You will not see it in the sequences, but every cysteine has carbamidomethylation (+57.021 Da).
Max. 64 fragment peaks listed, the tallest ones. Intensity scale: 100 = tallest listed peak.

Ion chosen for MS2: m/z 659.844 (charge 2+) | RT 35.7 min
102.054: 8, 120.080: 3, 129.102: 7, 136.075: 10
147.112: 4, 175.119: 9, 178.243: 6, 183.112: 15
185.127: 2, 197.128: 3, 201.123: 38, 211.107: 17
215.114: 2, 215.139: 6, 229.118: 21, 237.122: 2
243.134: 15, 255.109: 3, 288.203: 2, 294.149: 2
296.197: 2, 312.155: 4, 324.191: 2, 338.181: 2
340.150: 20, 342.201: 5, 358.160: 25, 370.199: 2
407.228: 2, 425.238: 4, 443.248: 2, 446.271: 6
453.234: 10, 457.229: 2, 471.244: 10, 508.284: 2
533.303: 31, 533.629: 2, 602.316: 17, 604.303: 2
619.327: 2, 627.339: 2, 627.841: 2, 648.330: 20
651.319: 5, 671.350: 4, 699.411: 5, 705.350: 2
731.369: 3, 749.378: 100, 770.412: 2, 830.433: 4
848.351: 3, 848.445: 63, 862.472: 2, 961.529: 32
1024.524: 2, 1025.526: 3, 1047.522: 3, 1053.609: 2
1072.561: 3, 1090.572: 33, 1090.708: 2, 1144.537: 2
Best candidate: EVELVTDSGTIR 99%
Modified residues: none | Explained intensity: 78% | Bonds covered: 9 of 11 | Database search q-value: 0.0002 | Observed mass: 1317.673 Da
Peak annotations: a1 at 102.054, y1 at 175.119, int TI-H2O at 197.128, a2 at 201.123, b2-H2O at 211.107, int TI at 215.139, b2 at 229.118, int EL at 243.134, y2 at 288.203, int VEL-H2O at 324.191, b3-H2O at 340.150, int VEL at 342.201, b3 at 358.160, a4 at 443.248, y4 at 446.271, b4-H2O at 453.234, b4 at 471.244, y5 at 533.303, y6 at 648.330, y7-H2O at 731.369, y7 at 749.378, y8-H2O at 830.433, y8 at 848.445, y9 at 961.529, y10-H2O at 1072.561, y10 at 1090.572

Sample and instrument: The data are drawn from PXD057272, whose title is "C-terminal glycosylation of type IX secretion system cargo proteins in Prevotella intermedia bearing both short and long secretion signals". The sample analysed here came from Prevotella intermedia ATCC 25611 = DSM 20706. Experimental condition: strain: ATCC 25611; medium: brain-heart infusion and tryptic soy broth with hemin, vitamin K and cysteine; time: 24 h growth. Protein digestion was performed with trypsin. These are HCD spectra acquired on Orbitrap Fusion Lumos.